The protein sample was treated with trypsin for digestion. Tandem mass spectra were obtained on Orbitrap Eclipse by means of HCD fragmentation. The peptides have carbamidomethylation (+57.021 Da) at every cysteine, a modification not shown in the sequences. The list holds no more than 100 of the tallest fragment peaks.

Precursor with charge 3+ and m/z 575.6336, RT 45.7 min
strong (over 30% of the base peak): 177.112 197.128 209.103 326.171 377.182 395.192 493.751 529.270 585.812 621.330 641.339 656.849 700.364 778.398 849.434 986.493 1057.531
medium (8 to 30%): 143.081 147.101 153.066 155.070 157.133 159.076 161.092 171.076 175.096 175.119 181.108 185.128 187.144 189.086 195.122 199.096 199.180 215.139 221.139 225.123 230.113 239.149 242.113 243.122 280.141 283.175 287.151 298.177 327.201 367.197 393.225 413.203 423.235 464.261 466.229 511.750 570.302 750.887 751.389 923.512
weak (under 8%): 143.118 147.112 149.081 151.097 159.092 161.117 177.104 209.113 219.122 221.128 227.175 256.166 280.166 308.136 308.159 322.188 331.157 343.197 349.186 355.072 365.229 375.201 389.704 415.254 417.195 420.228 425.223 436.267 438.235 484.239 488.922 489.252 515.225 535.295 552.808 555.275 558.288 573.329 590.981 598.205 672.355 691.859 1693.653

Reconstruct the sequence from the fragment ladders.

The precursor's neutral mass is 1723.879 Da, given m/z 575.6336 and charge 3+.

y series read C-terminus first; origin at water plus a proton (19.018):
y1 175.119: +156.101 = R
y3 423.235: +248.116 = a gap that could be F + T
y4 570.302: +147.067 = F
y5 641.339: +71.037 = A
y6 778.398: +137.059 = H
y7 849.434: +71.036 = A
y8 986.493: +137.059 = H
y9 1057.531: +71.038 = A
Between the last y ion and the whole peptide (MH+): 667.36 = an unassigned stretch

b series read N-terminus first; origin at a proton (1.007):
b ion 225.123: +224.116 = an unassigned stretch
b ion 326.171: +101.048 = T
b ion 413.203: +87.032 = S
b ion 484.239: +71.036 = A
b ion 555.275: +71.036 = A

Given the precursor mass, the b ion at 555.275 and the y ion at 1057.531 break bonds that are 113.09 apart: L/I

The steps fix [224.116 Da]TSAALAHAHAF[248.116 Da]R, where a mass stands for residues that they leave open. Read L as L or I.

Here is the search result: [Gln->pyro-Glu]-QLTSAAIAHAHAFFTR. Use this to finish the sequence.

- [Gln->pyro-Glu]-QL: calculated 224.116, observed 224.116
- FT: calculated 248.116, observed 248.116
Its calculated mass is 1723.879 Da, and the precursor gives 1723.879.

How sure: very strong, 99%
Fragment annotation:
143.081 → AA internal
157.133 → AI-CO internal
159.076 → SA internal
161.092 → TS-CO internal
171.076 → TS-H2O internal
175.119 → y1
181.108 → AH-CO internal
185.128 → AI internal
187.144 → LT-CO internal
189.086 → TS internal
197.128 → a2
209.103 → AH internal
215.139 → LT internal
225.123 → b2
230.113 → SAA internal
256.166 → AAI internal
280.141 → AHA internal
298.177 → a3
308.159 → b3-H2O
322.188 → IAH internal
326.171 → b3
327.201 → AAIA internal
343.197 → SAAI internal
389.704 → y6++
393.225 → AIAH internal
395.192 → b4-H2O
413.203 → b4
423.235 → y3
425.223 → y7++
466.229 → b5-H2O
484.239 → b5
493.751 → y8++
529.270 → y9++
555.275 → b6
570.302 → y4
585.812 → y10++
621.330 → y11++
641.339 → y5
656.849 → y12++
700.364 → y13++
750.887 → y14++
751.389 → y14++ isotope
778.398 → y6
849.434 → y7
986.493 → y8
1057.531 → y9